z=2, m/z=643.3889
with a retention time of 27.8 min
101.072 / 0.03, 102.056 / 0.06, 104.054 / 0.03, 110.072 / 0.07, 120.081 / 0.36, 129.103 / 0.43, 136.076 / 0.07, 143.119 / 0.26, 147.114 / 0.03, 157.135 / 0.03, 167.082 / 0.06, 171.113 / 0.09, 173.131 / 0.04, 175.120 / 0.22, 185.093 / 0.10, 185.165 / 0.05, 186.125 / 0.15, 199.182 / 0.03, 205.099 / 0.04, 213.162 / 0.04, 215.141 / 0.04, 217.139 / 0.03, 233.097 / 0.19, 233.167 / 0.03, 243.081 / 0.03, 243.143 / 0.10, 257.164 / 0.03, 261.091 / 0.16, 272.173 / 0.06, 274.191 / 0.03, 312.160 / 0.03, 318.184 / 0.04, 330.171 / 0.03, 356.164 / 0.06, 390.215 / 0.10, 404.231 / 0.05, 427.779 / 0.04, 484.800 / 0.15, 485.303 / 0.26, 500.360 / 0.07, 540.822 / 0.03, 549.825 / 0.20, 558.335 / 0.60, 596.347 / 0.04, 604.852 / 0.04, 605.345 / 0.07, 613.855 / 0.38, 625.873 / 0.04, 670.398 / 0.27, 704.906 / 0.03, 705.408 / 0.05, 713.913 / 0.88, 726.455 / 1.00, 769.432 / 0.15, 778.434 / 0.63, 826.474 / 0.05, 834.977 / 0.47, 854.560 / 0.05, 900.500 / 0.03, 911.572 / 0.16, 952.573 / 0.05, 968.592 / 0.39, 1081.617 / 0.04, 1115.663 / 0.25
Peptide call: GIFGGKPELLVR (confidence 99%)
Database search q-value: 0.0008
From protein: DUF3786 domain-containing protein (SAMN02745219_03175, A0A1M6LKP3)
Residues: 117-128
Measured neutral mass: 1284.763 Da
Cleavage: one end was not made by the enzyme
Order not fixed by the main ion series: G1-I2, P7-E8
Annotated peaks:
| m/z | ion |
|---|---|
| 726.455 | y6 |
| 558.335 | y10++ |
| 968.592 | y9 |
| 120.081 | immonium F |
| 143.119 | a2 |
| 1115.663 | y10 |
| 175.120 | y1 |
| 549.825 | y10-NH3++ |
| 911.572 | y8 |
| 186.125 | int(GK) |
| 484.800 | y9++ |
| 390.215 | int(FGGK) |
| 171.113 | b2 |
| 500.360 | y4 |
| 102.056 | immonium E |
| 185.165 | int(LV-CO) |
| 318.184 | b3 |
| 427.779 | y7++ |
| 213.162 | int(LV) |
| 205.099 | int(FG) |
| 257.164 | y2-NH3 |
| 274.191 | y2 |

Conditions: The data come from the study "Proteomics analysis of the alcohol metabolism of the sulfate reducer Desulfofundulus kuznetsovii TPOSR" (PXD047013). Species of origin: Desulfofundulus sp. TPOSR. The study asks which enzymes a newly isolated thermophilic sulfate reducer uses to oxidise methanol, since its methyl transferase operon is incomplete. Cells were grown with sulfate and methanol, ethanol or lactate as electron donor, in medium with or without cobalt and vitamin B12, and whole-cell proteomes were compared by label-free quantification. Sample details: strain: TPOSR (DSM 110707); genome: GCF_011393055.1; material: cells; treatment: lactate (20 mM) as electron donor; time: mid-exponential phase. Digestion was done with trypsin. Instrument: Orbitrap Exploris 480, HCD.